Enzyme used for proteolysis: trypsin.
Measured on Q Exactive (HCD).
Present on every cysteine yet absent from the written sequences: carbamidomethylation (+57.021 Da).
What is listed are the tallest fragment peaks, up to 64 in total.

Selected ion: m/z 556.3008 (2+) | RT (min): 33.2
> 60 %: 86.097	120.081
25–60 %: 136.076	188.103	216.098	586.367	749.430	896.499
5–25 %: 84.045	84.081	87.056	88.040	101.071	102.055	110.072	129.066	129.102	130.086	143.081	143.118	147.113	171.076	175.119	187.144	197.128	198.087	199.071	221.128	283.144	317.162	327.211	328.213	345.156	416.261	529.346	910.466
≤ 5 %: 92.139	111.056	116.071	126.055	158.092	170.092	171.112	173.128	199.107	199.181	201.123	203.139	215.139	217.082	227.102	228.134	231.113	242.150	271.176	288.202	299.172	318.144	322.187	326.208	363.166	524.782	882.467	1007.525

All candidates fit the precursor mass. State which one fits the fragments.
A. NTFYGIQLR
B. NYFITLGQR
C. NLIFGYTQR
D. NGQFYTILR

A = NTFYGIQLR.

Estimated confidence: 99%
Interpreted peaks: imm. Q-17 84.045 | imm. L/I 86.097 | a_1 87.056 | imm. Q 101.071 | imm. F 120.081 | imm. Y 136.076 | int GI-28 143.118 | y_1-17 158.092 | int GI 171.112 | y_1 175.119 | a_2 188.103 | b_2-18 198.087 | b_2-17 199.071 | b_2 216.098 | int IQ 242.150 | y_2-17 271.176 | y_2 288.202 | int GIQ 299.172 | b_3-18 345.156 | b_3 363.166 | y_3 416.261 | y_4 529.346 | y_5 586.367 | y_6 749.430 | y_7 896.499